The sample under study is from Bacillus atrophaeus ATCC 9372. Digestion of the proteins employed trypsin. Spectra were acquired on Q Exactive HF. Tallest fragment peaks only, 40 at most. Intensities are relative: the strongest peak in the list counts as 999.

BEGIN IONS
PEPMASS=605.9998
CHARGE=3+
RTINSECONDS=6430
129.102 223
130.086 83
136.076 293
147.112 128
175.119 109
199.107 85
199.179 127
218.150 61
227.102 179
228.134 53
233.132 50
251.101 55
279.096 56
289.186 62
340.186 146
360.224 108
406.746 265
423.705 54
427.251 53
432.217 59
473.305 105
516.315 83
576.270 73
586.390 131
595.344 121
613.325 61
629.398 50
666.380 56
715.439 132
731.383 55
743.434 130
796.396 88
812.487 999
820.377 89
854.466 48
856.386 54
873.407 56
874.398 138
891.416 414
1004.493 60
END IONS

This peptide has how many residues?
Residues: 17.

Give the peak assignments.
147.112 y1, 218.150 y2, 289.186 y3, 360.224 y4, 473.305 y5, 586.390 y6, 715.439 y7, 812.487 y8, 406.746 y8(2+), 279.096 b2, 820.377 b7, 891.416 b8, 1004.493 b9, 129.102 y1-H2O, 130.086 y1-NH3, 873.407 b8-H2O, 874.398 b8-NH3, 251.101 a2, 199.107 internal PE-CO, 227.102 internal PE, 340.186 internal LPE, 427.251 internal EILA, 595.344 internal PEILAA, 136.076 immonium Y

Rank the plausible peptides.
#1 YDGKIENALPEILAAAK (prob. 99%)

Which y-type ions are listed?
y1, y2, y3, y4, y5, y6, y7 and y8.